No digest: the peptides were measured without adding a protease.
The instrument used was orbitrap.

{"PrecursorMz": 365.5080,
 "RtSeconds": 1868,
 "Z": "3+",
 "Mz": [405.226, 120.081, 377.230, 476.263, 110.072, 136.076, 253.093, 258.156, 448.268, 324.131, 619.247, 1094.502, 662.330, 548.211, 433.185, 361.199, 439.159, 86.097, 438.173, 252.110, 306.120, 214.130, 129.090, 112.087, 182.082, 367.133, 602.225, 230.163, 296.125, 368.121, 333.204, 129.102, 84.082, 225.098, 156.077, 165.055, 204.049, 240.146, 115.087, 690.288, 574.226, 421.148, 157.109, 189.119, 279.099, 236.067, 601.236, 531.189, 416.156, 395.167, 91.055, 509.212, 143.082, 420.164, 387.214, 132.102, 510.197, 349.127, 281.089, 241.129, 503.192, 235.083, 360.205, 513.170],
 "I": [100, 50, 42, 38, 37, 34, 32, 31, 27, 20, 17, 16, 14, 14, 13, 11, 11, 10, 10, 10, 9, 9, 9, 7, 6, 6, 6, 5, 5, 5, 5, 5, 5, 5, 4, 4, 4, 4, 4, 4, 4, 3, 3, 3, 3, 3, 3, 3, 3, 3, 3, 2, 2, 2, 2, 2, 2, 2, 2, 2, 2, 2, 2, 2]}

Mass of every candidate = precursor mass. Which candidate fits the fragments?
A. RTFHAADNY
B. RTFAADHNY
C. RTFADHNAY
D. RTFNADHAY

B, which is RTFAADHNY. b and y ions with a match: 5 for A, 10 for B, 6 for C and 4 for D.

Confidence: 0.99
Ion assignments: y1 182.082, y2 296.125, y3 433.185, y4 548.211, y5 619.247, y6 690.288, b2 258.156, b3 405.226, b4 476.263, b6 662.330, y2-NH3 279.099, y3-NH3 416.156, y4-NH3 531.189, y5-H2O 601.236, y5-NH3 602.225, b2-H2O 240.146, b2-NH3 241.129, b3-H2O 387.214, a2 230.163, a3 377.230, a4 448.268, precursor 1094.502, int AA-CO 115.087, int AA 143.082, int DH-CO 225.098, int HN 252.110, int DH 253.093, int ADH 324.131, int AADH 395.167, int ADHN 438.173, imm H 110.072, imm R-NH3 112.087, imm F 120.081, imm Y 136.076